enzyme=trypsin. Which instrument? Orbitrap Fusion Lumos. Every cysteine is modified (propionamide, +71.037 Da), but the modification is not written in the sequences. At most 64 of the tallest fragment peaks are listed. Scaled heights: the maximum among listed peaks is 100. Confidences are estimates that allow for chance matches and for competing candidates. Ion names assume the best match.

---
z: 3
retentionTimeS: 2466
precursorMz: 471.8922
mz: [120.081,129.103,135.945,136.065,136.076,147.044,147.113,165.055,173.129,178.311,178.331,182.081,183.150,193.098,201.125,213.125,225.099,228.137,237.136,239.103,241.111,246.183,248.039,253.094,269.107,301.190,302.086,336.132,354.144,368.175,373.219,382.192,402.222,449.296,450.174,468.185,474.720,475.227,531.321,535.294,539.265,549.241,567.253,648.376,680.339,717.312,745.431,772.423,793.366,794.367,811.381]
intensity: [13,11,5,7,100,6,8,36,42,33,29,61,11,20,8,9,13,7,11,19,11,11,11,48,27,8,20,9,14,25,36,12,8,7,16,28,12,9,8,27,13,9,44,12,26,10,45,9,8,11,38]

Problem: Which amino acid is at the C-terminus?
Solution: Tyrosine [Y].

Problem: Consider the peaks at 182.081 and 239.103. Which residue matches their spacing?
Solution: Taking the difference yields 57.022, in agreement with glycine (G), residue mass 57.021.

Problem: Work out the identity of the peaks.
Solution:
| m/z | ion |
|---|---|
| 136.076 | immonium Y |
| 182.081 | y1 |
| 225.099 | a2 |
| 228.137 | VQ internal |
| 237.136 | HV internal |
| 239.103 | y2 |
| 241.111 | MH-CO internal |
| 253.094 | b2 |
| 269.107 | MH internal |
| 336.132 | b3-H2O |
| 354.144 | b3 |
| 368.175 | MHV internal |
| 382.192 | LMH internal |
| 450.174 | b4-H2O |
| 468.185 | b4 |
| 474.720 | b8^2 |
| 549.241 | b5-H2O |
| 567.253 | b5 |
| 680.339 | b6 |
| 793.366 | b7-H2O |
| 811.381 | b7 |

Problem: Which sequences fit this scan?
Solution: DHTNVLMHVQGY
Reliability: 0.99
Not ruled out: none in contention